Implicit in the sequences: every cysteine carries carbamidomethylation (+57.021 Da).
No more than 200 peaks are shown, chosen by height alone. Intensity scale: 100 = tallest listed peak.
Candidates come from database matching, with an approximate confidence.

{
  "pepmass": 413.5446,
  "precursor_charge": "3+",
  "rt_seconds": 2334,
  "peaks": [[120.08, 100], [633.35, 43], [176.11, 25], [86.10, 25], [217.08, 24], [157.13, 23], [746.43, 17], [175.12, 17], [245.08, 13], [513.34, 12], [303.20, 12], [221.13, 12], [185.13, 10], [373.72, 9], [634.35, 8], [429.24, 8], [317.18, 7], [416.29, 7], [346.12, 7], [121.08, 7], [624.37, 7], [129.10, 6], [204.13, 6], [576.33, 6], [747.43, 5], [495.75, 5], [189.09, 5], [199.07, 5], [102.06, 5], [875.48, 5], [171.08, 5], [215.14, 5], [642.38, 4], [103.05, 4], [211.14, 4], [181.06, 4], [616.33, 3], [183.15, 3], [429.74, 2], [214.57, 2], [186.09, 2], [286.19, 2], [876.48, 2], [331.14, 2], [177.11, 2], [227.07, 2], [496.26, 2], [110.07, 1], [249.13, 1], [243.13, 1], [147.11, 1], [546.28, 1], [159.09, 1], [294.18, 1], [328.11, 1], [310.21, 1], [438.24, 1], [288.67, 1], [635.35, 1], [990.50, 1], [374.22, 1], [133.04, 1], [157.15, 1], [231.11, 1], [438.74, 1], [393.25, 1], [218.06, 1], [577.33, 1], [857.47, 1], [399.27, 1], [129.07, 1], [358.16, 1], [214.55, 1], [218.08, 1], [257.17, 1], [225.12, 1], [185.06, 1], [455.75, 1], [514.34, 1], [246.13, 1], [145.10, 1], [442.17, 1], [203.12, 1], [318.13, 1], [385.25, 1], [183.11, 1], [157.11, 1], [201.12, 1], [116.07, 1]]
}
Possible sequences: {"FTDELGCIKR": "99%"}
PTMs: only the fixed ones
Elemental formula: C53H87N15O17S
Calculated mass: 1237.6125 Da
Error: -0.4 ppm
Cleavages seen: 8 of 9
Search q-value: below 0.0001
Measured neutral mass: 1237.612 Da
Order not fixed by the main ion series: I8-K9
Ion assignments:
m/z 175.12: y1
m/z 416.29: y3
m/z 576.33: y4
m/z 288.67: y4²⁺
m/z 633.35: y5
m/z 317.18: y5²⁺
m/z 746.43: y6
m/z 373.72: y6²⁺
m/z 875.48: y7
m/z 438.24: y7²⁺
m/z 990.50: y8
m/z 495.75: y8²⁺
m/z 546.28: y9²⁺
m/z 249.13: b2
m/z 157.11: y1-H2O
m/z 286.19: y2-NH3
m/z 399.27: y3-NH3
m/z 616.33: y5-NH3
m/z 857.47: y7-H2O
m/z 429.24: y7-H2O²⁺
m/z 231.11: b2-H2O
m/z 221.13: a2
m/z 189.09: int TD-CO
m/z 199.07: int TD-H2O
m/z 215.14: int EL-CO
m/z 217.08: int TD
m/z 218.06: int GC
m/z 225.12: int EL-H2O
m/z 227.07: int DE-H2O
m/z 243.13: int EL
m/z 245.08: int DE
m/z 328.11: int TDE-H2O
m/z 331.14: int LGC
m/z 346.12: int TDE
m/z 358.16: int DEL
m/z 86.10: imm(L/I)
m/z 102.06: imm(E)
m/z 120.08: imm(F)
m/z 133.04: imm(C(cam))
m/z 121.08: imm(F) 13C
m/z 218.08: int TD 13C
m/z 374.22: y6²⁺ 13C
m/z 429.74: y7-H2O²⁺ 13C
m/z 438.74: y7²⁺ 13C
m/z 496.26: y8²⁺ 13C
m/z 577.33: y4 13C
m/z 634.35: y5 13C
m/z 635.35: y5 13C2
m/z 747.43: y6 13C
m/z 876.48: y7 13C

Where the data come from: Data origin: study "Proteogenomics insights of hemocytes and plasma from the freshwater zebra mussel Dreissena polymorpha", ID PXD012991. Sample organism: Dreissena polymorpha. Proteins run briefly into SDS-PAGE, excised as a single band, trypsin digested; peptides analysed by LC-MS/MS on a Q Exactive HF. Protein cleavage by trypsin.